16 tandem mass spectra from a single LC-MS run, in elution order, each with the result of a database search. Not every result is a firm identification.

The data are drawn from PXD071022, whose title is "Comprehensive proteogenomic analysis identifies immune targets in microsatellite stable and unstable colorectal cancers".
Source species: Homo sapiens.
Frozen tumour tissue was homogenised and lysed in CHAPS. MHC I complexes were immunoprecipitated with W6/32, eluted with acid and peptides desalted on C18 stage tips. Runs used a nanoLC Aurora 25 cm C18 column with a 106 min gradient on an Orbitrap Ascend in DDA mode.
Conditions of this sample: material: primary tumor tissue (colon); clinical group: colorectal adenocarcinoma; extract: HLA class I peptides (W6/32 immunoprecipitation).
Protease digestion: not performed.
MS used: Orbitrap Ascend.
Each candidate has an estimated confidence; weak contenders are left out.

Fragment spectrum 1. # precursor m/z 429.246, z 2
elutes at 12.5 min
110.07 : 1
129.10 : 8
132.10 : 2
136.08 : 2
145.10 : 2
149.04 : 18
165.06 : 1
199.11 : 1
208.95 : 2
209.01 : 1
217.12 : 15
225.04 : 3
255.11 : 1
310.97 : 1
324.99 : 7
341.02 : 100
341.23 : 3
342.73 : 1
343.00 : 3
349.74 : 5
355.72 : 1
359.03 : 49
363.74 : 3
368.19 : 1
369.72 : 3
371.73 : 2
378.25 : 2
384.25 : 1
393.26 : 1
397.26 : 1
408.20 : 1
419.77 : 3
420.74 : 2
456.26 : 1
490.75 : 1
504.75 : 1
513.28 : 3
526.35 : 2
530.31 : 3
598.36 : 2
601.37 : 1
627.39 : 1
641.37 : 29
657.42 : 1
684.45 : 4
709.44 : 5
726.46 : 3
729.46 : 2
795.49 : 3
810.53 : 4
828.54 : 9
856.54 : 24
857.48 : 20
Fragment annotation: no assignments
Peptide: no confident match

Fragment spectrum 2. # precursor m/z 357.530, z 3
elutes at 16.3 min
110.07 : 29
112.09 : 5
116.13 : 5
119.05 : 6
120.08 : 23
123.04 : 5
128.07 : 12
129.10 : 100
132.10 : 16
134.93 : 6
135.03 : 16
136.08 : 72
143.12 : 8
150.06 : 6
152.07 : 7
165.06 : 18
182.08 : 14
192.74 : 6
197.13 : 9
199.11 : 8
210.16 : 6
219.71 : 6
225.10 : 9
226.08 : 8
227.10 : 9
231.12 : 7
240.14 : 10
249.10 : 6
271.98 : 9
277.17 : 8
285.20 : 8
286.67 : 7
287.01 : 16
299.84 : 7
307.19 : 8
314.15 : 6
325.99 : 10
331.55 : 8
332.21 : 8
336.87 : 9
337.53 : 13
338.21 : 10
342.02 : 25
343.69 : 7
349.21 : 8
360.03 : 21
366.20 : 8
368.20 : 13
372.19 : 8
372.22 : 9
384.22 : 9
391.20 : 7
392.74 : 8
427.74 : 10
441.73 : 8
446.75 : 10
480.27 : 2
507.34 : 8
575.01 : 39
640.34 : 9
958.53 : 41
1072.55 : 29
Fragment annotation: no assignments
Peptide: no confident match

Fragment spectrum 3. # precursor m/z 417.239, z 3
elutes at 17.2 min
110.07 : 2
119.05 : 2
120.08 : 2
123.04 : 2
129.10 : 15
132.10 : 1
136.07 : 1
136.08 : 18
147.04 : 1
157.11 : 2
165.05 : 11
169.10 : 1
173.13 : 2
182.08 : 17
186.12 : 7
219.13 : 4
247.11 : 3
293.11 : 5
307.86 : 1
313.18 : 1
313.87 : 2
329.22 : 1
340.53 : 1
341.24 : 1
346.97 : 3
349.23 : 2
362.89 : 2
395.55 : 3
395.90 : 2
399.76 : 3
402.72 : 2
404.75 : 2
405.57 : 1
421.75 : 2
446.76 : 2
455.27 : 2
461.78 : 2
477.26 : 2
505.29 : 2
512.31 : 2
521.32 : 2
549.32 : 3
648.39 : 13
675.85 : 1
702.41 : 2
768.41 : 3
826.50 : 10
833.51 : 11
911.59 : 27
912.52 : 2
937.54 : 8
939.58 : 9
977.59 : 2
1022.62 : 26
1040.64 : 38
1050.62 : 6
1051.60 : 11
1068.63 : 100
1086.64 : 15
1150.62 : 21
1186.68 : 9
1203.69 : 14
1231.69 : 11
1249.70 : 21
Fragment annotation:
- y1 +Y, 182.08
- b5++, 349.23
- b6 +E, 826.50
- b7 +L, 939.58
- b8 +E, 1068.63
- y2-H2O, 293.11
- b6-H2O++, 404.75
- b7-NH3++, 461.78
- b8-H2O, 1050.62
- b8-NH3, 1051.60
- a7, 911.59
- a8, 1040.64
- prec, 1249.70
- imm(Y), 136.08
Peptide: RQKRKELEY - 0.60; KKRRQELEY - 0.30

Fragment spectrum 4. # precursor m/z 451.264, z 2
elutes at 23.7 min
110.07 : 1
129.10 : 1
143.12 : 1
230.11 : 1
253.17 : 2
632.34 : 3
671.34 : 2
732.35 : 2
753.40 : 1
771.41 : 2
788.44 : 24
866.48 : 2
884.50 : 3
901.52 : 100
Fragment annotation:
- y6, 632.34
- y7 +R, 788.44
- y7-NH3, 771.41
- b2-NH3, 253.17
- b7-NH3, 753.40
- prec, 901.52
Peptide: LRAERGSL - 0.90
Modified residues: none
Formula: C37H68N14O12

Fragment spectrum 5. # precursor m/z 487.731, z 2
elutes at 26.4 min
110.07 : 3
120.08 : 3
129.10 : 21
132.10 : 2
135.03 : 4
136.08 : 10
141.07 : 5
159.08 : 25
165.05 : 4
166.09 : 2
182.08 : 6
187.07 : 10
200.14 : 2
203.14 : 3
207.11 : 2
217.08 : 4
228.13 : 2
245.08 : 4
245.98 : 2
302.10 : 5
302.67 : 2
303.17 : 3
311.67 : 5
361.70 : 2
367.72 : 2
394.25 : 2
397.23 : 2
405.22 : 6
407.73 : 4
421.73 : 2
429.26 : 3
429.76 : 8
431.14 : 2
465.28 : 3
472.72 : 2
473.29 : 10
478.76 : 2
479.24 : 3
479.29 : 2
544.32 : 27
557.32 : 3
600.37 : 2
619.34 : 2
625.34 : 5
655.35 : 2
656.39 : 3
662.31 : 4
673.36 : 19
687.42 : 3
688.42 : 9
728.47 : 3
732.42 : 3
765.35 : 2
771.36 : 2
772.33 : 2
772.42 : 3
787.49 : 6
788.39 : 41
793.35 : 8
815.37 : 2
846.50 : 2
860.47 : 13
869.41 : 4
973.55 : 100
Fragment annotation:
- y1 +I, 132.10
- y2 +A, 203.14
- y4 +NR, 473.29
- y5 +A, 544.32
- y6 +E, 673.36
- y7 +D, 788.39
- b2 +DA, 187.07
- b3 +D, 302.10
- b4 +E, 431.14
- b7 +ANR, 772.33
- y6-H2O, 655.35
- y7-NH3, 771.36
- a2, 159.08
Peptide: DADEANRAI - 0.95
Modified residues: none
Formula: C38H63N13O17

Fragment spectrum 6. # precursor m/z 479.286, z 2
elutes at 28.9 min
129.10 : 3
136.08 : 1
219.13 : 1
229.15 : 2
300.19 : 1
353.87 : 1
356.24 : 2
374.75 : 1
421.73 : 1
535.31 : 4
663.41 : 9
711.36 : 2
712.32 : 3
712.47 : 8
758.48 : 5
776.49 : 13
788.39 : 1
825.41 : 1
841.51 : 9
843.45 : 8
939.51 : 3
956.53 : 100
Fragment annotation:
- b5, 535.31
- b6 +K, 663.41
- b7 +I, 776.49
- b7-H2O, 758.48
- imm(Y), 136.08
Peptide: RGHLAKIY - 0.80

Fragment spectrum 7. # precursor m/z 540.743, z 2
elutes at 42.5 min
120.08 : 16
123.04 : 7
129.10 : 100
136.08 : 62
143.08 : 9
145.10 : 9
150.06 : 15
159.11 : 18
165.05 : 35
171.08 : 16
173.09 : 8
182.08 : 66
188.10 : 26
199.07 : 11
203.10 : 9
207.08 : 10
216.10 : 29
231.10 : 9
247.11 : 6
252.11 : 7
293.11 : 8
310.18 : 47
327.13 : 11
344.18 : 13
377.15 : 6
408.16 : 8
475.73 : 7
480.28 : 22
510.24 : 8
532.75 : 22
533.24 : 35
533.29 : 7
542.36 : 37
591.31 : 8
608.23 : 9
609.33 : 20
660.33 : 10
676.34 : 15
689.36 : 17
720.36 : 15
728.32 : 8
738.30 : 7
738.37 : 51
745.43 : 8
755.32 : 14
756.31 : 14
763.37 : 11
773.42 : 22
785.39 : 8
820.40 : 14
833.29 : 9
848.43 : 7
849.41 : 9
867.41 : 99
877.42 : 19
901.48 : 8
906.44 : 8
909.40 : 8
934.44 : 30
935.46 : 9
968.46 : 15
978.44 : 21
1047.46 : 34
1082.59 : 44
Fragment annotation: no assignments
Peptide: unidentified

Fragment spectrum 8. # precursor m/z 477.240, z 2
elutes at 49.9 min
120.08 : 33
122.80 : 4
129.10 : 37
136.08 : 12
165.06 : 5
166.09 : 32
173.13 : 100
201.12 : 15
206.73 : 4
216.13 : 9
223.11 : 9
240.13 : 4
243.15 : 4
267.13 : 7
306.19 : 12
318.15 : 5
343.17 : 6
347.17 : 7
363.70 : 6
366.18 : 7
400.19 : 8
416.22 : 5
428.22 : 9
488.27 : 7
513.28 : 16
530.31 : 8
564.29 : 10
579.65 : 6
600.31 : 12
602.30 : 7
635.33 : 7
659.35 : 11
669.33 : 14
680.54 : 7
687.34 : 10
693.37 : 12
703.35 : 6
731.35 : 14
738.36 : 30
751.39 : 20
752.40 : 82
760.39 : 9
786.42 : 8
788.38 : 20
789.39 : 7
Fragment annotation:
- y1 +F, 166.09
- y2 +T, 267.13
- b3 +RAD, 343.17
- b4 +G, 400.19
- b5 +I, 513.28
- b6 +S, 600.31
- b7 +S, 687.34
- b7-H2O, 669.33
- a7, 659.35
- imm(F), 120.08
Peptide: RADGISSTF - 0.95
Modified residues: none
Formula: C40H64N12O15

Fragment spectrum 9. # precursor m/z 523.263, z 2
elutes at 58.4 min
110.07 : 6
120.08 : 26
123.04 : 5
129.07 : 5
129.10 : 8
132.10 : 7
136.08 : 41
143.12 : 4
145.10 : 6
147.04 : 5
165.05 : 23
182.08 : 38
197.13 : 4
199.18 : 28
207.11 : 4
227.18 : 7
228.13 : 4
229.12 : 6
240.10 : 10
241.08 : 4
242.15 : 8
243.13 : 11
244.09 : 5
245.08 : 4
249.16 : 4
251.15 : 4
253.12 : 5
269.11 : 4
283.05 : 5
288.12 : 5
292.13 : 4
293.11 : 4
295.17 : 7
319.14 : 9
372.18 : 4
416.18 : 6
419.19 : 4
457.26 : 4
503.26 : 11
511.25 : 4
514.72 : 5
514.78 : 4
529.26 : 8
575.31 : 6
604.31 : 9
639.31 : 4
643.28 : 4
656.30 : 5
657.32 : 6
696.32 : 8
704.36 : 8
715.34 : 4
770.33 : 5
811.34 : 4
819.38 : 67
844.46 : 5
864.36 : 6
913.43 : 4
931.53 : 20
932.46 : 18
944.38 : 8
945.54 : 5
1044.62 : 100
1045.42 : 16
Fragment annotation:
- y1 +L, 132.10
- b3 +TAD, 288.12
- b4 +Q, 416.18
- b5 +L, 529.26
- b6 +Q, 657.32
- y2-H2O, 242.15
- y2-NH3, 243.13
- y3-NH3, 372.18
- b5-H2O, 511.25
- b6-H2O, 639.31
- a2, 145.10
Peptide: TADQLQEQL - 0.90
Modified residues: none
Formula: C43H72N12O18
Probable co-eluting peptide: ILDEAERSL/2 at m/z 523.28, with b2 227.18, y5 575.31, y6 704.36, y7 819.38, y8 932.46

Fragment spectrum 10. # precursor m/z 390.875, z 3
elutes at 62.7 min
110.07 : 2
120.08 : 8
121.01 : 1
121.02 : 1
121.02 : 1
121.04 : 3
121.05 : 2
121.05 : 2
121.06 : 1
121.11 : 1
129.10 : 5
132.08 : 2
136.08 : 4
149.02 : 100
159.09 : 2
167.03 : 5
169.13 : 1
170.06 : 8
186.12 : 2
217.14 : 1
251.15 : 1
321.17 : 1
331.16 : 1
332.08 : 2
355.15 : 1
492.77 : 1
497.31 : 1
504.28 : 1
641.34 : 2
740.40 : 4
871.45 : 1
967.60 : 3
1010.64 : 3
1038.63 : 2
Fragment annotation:
- y4, 504.28
- y5 +H, 641.34
- y5++, 321.17
- y6 +V, 740.40
- y7 +M, 871.45
- y8++ +L, 492.77
- imm(H), 110.07
- imm(W), 159.09
Peptide: WLMVHRTEV - 0.90
Modified residues: none
Formula: C53H83N15O13S

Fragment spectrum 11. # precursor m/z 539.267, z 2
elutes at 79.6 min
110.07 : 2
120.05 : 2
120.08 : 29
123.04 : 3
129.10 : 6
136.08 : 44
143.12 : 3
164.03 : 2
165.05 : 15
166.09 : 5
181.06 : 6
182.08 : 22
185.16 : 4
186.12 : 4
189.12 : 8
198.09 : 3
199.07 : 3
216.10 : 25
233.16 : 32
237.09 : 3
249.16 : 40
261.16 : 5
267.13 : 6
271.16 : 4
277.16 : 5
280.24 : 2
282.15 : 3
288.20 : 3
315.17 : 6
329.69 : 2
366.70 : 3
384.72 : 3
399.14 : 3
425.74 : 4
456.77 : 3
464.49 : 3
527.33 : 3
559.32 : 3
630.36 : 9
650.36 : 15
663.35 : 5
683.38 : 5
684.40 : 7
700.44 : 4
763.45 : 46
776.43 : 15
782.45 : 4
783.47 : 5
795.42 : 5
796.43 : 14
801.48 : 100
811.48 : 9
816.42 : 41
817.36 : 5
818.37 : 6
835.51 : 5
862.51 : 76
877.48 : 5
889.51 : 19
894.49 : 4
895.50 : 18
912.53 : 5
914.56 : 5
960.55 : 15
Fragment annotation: no assignments
Peptide: no reliable match
Some peaks fit a peptide that may have been co-isolated: YITERIIAV/2 at m/z 539.32, with y2 189.12, b2 277.16, y6 700.44, b6 776.43, y7 801.48, b7 889.51, y8 914.56, b8 960.55

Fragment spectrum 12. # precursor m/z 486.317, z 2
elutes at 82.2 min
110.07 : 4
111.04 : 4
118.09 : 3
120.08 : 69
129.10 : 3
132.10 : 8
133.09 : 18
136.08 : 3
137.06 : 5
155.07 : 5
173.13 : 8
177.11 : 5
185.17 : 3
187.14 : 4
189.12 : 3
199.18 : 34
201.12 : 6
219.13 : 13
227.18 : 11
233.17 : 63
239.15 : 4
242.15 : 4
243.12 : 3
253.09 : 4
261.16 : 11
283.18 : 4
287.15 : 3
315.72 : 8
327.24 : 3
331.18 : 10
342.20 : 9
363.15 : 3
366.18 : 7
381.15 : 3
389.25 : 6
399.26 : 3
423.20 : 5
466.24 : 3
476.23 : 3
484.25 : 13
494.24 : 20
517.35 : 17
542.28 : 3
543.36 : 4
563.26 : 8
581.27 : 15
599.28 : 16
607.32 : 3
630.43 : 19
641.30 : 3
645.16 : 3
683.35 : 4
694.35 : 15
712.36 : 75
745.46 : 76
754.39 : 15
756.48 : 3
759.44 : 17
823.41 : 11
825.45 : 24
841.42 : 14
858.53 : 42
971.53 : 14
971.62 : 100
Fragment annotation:
- y1 +L, 132.10
- y3 +TR, 389.25
- y4 +K, 517.35
- y5 +I, 630.43
- y5++, 315.72
- y6 +D, 745.46
- y7 +L, 858.53
- b2 +LL, 227.18
- b3 +D, 342.20
- a2, 199.18
- prec, 971.62
Peptide: LLDIKTRL - 0.98
Modified residues: none
Formula: C44H82N12O12
Probable co-eluting peptide: FLLDHGASL/2 at m/z 486.76, with y2 219.13, b2 261.16, y5 484.25, y6 599.28, b6 683.35, y7 712.36, b7 754.39, y8 825.45, b8 841.42

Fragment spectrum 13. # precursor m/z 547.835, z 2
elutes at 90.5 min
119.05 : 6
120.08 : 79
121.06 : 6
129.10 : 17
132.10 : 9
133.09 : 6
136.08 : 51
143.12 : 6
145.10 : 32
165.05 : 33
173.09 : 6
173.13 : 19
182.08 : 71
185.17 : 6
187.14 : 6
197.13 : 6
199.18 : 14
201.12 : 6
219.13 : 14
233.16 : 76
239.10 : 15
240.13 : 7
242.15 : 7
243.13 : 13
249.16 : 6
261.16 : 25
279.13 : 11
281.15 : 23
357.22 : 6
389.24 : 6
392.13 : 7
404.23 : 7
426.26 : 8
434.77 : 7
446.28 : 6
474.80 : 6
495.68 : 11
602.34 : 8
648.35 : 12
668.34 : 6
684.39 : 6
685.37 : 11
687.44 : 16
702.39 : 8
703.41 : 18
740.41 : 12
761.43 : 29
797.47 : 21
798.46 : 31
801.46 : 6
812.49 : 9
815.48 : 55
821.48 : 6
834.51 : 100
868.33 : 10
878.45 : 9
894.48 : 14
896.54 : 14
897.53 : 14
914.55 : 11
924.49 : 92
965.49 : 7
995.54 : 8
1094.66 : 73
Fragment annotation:
- y1 +I, 132.10
- y3 +KE, 389.24
- y6 +GKL, 687.44
- b2 +FL, 261.16
- y2-H2O, 243.13
- a2, 233.16
- prec, 1094.66
- internal-LFGK, 446.28
- imm(F), 120.08
Peptide: FLFGKLKEI - 0.75
Probable co-eluting peptide: QKFLQGLVY/2 at m/z 548.31, with y1 182.08, y2 281.15, b3 404.23, b6 702.39, b7 815.48, b8 914.55

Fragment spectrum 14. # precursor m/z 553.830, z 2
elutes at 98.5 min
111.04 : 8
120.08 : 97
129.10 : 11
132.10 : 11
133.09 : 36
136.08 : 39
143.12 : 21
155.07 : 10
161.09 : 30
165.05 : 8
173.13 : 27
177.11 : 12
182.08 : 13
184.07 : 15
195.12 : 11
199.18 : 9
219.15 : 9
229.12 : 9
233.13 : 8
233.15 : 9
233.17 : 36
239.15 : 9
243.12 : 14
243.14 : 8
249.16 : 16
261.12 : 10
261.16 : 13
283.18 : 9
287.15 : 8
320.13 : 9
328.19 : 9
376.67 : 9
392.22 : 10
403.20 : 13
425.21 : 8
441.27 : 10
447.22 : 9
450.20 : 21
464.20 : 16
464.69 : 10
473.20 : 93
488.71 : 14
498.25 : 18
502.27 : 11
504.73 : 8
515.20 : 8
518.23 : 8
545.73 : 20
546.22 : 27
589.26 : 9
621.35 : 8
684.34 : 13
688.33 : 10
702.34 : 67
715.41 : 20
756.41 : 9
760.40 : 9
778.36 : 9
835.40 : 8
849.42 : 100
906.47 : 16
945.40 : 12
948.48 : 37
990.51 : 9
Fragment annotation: no assignments
Peptide: unknown

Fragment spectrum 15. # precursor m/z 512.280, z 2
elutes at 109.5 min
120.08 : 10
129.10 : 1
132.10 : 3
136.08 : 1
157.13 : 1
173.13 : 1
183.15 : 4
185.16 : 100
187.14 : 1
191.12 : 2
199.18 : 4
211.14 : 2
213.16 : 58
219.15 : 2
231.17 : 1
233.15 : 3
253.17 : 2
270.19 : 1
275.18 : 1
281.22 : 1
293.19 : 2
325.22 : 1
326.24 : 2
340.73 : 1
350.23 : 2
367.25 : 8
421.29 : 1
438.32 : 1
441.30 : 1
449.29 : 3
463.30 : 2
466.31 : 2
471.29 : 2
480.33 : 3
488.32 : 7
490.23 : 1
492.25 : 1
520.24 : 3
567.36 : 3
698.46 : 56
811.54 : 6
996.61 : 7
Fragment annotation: no assignments
Peptide: unknown

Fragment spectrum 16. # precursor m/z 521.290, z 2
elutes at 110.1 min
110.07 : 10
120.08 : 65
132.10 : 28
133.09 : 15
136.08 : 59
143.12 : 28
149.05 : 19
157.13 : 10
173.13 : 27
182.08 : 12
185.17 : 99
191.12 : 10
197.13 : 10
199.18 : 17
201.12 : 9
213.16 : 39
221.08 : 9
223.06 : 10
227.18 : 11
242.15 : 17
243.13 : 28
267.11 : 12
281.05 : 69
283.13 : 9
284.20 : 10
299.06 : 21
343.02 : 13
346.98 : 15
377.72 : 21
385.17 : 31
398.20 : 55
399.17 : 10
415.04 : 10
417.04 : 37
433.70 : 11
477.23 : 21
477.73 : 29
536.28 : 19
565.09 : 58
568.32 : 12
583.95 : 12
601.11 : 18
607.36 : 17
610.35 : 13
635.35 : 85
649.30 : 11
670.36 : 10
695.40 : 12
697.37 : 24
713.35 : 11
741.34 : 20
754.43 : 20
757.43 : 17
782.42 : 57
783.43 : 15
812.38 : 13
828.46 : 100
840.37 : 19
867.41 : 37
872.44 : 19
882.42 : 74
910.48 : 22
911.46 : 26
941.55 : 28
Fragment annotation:
- y1 +L, 132.10
- b3 +GLI, 284.20
- b5 +HD, 536.28
- b6 +V, 635.35
- b7 +F, 782.42
- b8 +Q, 910.48
- y2-H2O, 242.15
- y2-NH3, 243.13
- a2, 143.12
- a6, 607.36
- a7, 754.43
- imm(H), 110.07
- imm(F), 120.08
Peptide: GLIHDVFQL - 0.85
Modified residues: none
Formula: C49H76N12O13
Probable co-eluting peptide: VLAFLVHEL/2 at m/z 520.81, with b2 213.16, y3 398.20, y5 610.35, y6 757.43, y7 828.46, y8 941.55